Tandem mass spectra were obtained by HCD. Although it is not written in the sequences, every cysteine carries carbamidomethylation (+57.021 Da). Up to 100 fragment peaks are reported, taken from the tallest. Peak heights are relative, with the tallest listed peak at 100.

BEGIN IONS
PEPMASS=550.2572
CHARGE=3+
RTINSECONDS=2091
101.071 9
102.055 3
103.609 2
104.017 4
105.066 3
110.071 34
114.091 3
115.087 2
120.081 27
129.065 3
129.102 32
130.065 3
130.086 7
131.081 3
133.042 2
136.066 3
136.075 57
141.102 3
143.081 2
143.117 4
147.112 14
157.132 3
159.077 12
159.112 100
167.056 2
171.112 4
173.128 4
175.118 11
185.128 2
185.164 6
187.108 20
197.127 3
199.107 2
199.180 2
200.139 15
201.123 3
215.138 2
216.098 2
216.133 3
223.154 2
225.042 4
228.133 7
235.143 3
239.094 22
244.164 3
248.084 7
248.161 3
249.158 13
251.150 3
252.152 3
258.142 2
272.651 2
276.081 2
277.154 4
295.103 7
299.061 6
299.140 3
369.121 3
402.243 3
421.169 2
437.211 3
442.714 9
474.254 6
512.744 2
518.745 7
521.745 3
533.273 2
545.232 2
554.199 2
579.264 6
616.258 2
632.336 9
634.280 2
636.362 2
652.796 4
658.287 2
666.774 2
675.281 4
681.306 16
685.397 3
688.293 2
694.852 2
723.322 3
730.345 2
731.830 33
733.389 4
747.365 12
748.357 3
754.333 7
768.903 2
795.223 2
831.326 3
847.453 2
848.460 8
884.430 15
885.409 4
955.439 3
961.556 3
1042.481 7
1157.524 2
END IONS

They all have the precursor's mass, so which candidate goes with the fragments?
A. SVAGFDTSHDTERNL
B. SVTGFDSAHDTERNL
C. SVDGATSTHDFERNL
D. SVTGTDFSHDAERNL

Choice B (SVTGFDSAHDTERNL). Match counts for b and y ions: 8 for A, 13 for B, 3 for C and 5 for D.

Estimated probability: 99%
Annotated peaks: 102.06 is imm(E); 110.07 is imm(H); 114.09 is y1-H2O; 120.08 is imm(F); 131.08 is int(TG-CO); 159.08 is int(TG); 159.11 is a2; 173.13 is int(VT-CO); 187.11 is b2; 201.12 is int(VT); 228.13 is y2-H2O; 402.24 is y3; 421.17 is int(TGFD); 442.71 is y7++; 512.74 is y9-H2O++; 521.75 is y9++; 579.26 is y10++; 632.34 is y5; 652.80 is y11++; 681.31 is y12++; 723.32 is y13-NH3++; 730.35 is y6-NH3; 731.83 is y13++; 747.37 is y6; 884.43 is y7; 1042.48 is y9; 1157.52 is y10